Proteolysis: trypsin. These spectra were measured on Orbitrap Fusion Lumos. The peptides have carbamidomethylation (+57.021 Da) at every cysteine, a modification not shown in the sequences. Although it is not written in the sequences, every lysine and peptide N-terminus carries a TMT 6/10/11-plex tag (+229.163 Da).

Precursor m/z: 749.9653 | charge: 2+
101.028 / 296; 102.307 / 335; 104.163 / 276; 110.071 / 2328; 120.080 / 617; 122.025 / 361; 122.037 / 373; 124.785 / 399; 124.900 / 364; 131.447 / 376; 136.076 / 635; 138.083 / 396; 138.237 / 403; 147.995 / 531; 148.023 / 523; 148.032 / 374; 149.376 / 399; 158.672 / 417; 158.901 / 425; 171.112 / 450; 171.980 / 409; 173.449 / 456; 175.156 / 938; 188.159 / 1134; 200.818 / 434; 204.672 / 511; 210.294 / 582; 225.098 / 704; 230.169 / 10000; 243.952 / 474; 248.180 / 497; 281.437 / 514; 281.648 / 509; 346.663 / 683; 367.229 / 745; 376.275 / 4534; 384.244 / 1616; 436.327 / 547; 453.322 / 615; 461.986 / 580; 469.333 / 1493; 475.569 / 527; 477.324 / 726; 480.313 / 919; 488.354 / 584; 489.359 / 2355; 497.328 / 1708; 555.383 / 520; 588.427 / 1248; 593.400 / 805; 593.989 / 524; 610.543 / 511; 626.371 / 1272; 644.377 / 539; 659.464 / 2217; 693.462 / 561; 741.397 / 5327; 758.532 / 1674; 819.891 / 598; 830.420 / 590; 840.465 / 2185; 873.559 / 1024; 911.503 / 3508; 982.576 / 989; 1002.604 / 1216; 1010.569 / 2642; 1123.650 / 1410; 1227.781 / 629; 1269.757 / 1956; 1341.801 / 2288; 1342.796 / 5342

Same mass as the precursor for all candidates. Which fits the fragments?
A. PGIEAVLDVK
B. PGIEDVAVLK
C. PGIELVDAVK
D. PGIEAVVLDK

Answer: B
Matching b and y ions: 7 for A, 15 for B, 7 for C and 7 for D.

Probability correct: 99%
Peak labels:
376.275: y1
489.359: y2
588.427: y3
659.464: y4
758.532: y5
873.559: y6
1002.604: y7
384.244: b2
497.328: b3
626.371: b4
741.397: b5
840.465: b6
911.503: b7
1010.569: b8
1123.650: b9
469.333: a3
982.576: a8
171.112: int GI
230.169: cleaved tag